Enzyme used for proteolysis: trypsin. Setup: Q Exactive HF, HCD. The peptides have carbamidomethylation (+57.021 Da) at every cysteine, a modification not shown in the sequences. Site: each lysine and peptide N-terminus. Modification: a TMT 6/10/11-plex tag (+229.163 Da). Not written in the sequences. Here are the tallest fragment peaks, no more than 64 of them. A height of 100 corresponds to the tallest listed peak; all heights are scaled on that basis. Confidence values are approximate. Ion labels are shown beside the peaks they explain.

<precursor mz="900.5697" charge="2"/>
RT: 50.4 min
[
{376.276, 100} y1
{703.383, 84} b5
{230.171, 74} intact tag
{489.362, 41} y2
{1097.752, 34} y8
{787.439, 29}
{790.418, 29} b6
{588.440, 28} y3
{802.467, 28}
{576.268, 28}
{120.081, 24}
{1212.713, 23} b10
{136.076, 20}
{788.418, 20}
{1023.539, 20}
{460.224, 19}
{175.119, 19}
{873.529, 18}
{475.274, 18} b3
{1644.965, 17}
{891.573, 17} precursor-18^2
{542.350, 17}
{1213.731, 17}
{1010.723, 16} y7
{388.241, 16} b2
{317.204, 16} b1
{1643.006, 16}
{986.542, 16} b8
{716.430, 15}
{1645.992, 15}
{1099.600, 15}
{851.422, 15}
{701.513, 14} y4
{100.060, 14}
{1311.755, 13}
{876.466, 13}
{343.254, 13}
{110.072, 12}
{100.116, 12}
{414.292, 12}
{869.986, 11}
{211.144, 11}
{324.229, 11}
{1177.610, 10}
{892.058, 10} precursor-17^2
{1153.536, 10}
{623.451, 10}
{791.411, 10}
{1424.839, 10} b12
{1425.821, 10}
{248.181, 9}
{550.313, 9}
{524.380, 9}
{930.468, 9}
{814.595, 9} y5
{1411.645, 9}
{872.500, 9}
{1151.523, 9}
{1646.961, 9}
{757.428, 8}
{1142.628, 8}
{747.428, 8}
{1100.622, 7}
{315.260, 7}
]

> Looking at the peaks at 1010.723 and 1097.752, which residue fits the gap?
A difference of 87.029 is observed; it matches serine (S), residue mass 87.032.

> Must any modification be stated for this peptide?
None to report.

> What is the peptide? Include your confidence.
- SASLDSPVLLVIK, firm

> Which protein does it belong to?
Nuclear receptor coactivator 7 (Ncoa7, F1LWN1), residues 827 to 839 (shared; other genes: 1).

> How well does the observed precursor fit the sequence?
A theoretical m/z of 900.5660 puts the error at +4.1 ppm.

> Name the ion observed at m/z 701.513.
m/z 701.513 is due to y4, that is, the last 4 residues (LVIK), charge 1+.